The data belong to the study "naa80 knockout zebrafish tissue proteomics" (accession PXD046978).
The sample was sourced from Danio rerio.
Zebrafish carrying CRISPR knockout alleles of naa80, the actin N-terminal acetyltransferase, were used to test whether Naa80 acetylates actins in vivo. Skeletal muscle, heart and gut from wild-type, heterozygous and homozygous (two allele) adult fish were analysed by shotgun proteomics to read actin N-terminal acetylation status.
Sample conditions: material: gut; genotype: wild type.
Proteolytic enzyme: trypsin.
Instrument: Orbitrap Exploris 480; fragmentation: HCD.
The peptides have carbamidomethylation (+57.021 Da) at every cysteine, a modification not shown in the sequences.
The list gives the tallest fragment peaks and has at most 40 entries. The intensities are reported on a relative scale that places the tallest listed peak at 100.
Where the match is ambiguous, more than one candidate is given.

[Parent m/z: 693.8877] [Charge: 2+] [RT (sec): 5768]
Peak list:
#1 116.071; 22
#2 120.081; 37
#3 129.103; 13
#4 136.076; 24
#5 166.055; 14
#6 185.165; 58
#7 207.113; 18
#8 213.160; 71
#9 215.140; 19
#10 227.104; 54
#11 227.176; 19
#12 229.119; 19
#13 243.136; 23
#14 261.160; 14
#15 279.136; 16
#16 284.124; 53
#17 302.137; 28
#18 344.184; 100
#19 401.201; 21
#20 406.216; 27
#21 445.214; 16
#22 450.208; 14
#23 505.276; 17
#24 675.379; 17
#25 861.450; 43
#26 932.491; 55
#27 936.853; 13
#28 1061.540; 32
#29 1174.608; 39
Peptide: VLLEAGEGLVCVK
Reliability: near certain
Also possible: nothing close
Elemental formula: C61H107N15O19S
Calculated mass: 1385.7588 Da
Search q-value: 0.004
From protein: Dipeptidyl peptidase 3 (dpp3, Q6DI20)
Protein positions: 578-590
Measured neutral mass: 1385.761 Da
Matched peaks: 213.160 [b2], 185.165 [a2], 932.491 [y9], 861.450 [y8], 1174.608 [y11], 1061.540 [y10], 406.216 [y3], 243.136 [int LE], 215.140 [int LE-CO], 227.176 [int LL], 675.379 [y6], 505.276 [y4], 129.103 [y1-H2O]